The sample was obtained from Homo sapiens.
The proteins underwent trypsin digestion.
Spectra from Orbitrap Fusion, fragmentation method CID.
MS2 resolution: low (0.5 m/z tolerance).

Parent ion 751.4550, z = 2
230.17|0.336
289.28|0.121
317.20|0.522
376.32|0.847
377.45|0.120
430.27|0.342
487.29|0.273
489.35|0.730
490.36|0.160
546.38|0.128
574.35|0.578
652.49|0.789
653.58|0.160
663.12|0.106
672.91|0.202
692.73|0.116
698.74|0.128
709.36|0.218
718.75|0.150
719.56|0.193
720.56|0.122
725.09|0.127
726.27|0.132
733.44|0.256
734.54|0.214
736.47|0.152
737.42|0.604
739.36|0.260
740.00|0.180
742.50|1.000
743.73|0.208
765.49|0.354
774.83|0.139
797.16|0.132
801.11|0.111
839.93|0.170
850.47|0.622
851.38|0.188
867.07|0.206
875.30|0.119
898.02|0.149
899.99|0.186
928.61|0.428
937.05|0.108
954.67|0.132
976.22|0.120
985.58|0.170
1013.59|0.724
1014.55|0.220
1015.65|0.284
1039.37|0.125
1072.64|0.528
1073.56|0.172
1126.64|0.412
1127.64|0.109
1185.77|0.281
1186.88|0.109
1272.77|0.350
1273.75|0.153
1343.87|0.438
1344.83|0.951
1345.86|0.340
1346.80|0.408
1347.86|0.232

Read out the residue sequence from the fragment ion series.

A neutral mass of 1500.895 Da follows from the precursor at m/z 751.4550 with charge 2+.

Stepping through the y ions from the C-terminus, beginning from water plus a proton (19.018):
y1 376.32: +357.30 = K(+229.16)
y2 489.35: +113.03 = L/I
y3 652.49: +163.14 = Y
y4 765.49: +113.00 = L/I
y5 928.61: +163.12 = Y
y6 1015.65: +87.04 = S
y7 1072.64: +56.99 = G
y8 1185.77: +113.13 = L/I
Step from the final y ion to the whole peptide (MH+): 316.13 = S with the terminal +229.16

b ladder from the N-terminus, baseline proton = 1.007:
b1 317.20: +316.19 = S with the terminal +229.16
b2 430.27: +113.07 = L/I
b3 487.29: +57.02 = G
b4 574.35: +87.06 = S
b5 737.42: +163.07 = Y
b6 850.47: +113.05 = L/I
b7 1013.59: +163.12 = Y
b8 1126.64: +113.05 = L/I
From: last b ion; to: whole peptide (MH+ - H2O); difference: 357.25 = K(+229.16)

It matches [TMT6plex]-SLGSYLYLK[TMT6plex], which is 1500.896 Da by calculation. Note that the steps do not separate L from I.

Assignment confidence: 0.99
Assignments: 742.50 (p-H2O^2+) | 376.32 (y1) | 652.49 (y3) | 489.35 (y2) | 1013.59 (b7) | 850.47 (b6) | 737.42 (b5) | 574.35 (b4) | 1072.64 (y7) | 317.20 (b1) | 928.61 (y5) | 1126.64 (b8) | 765.49 (y4) | 430.27 (b2) | 1015.65 (y6) | 1185.77 (y8) | 487.29 (b3) | 1014.55 (b7 isotope) | 851.38 (b6 isotope) | 1073.56 (y7 isotope) | 985.58 (a7) | 653.58 (y3 isotope) | 490.36 (y2 isotope) | 546.38 (a4) | 289.28 (a1) | 377.45 (y1 isotope) | 1127.64 (b8 isotope) | 1186.88 (y8 isotope)